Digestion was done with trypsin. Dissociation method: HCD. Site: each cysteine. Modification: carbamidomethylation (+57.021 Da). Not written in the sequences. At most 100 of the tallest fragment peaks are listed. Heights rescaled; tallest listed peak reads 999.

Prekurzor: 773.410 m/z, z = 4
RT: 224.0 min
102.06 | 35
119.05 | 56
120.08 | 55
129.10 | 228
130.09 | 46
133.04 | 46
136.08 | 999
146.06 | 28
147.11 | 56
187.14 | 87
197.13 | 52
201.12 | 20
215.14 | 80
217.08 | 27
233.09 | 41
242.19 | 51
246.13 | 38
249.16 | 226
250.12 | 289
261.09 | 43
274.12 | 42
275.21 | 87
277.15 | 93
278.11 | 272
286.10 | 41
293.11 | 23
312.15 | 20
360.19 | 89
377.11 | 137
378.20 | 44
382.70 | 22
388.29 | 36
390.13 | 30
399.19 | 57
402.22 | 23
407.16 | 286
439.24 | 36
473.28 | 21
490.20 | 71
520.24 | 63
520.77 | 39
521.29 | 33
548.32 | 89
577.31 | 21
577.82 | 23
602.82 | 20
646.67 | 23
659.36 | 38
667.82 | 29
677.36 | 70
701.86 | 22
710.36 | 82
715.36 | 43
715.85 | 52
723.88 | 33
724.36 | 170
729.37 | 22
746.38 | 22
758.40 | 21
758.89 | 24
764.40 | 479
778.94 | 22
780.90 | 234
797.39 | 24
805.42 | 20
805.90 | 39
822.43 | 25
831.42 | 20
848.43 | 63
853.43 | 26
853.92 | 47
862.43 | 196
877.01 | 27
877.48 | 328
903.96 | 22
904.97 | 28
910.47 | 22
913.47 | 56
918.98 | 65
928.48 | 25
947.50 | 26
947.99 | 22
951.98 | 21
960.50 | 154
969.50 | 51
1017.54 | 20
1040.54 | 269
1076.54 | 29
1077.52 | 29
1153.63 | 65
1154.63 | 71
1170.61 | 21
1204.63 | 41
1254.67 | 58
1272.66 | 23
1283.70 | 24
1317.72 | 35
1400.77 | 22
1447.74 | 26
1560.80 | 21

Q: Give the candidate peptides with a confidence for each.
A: NYEIKNEADRTLIYITLYISECLKK, 99%

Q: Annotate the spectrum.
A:
102.06 → imm E
129.10 → y1-H2O
130.09 → y1-NH3
133.04 → imm C(cam)
136.08 → imm Y
147.11 → y1
187.14 → internal TL-CO
197.13 → internal TL-H2O
201.12 → internal IS
215.14 → internal TL
217.08 → internal SE
242.19 → internal IK
246.13 → internal CL-CO
249.16 → internal IY-CO
250.12 → a2
261.09 → b2-NH3
274.12 → internal CL
275.21 → y2
277.15 → internal IY
278.11 → b2
293.11 → internal YE
360.19 → internal YIT-H2O
377.11 → internal SEC
378.20 → internal YIT
382.70 → y6^2
388.29 → y3
390.13 → b3-NH3
402.22 → internal CLK
407.16 → b3
439.24 → y7^2
490.20 → internal ISEC
520.24 → b4
520.77 → y8^2
548.32 → y4
577.31 → y9^2
646.67 → b16^3
667.82 → b11^2
677.36 → y5
715.36 → b12-H2O^2
715.85 → b12-NH3^2
724.36 → b12^2
746.38 → y6-H2O
764.40 → y6
780.90 → b13^2
805.42 → b20^3
848.43 → b21^3
853.43 → b14-H2O^2
853.92 → b14-NH3^2
862.43 → b14^2
877.48 → y7
910.47 → b15-NH3^2
918.98 → b15^2
960.50 → b16-H2O^2
969.50 → b16^2
1017.54 → b17-NH3^2
1040.54 → y8
1153.63 → y9
1154.63 → y9+i
1254.67 → y10
1560.80 → b13

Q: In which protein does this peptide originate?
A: Actin-related protein 2/3 complex subunit 3 (ARPC3, O15145), residues 57 to 81.

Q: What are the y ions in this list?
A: y1, y2, y3, y4, y5, y6, y7, y8, y9 and y10.

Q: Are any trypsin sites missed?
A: 3; cleavage was missed after K5, R10 and K24.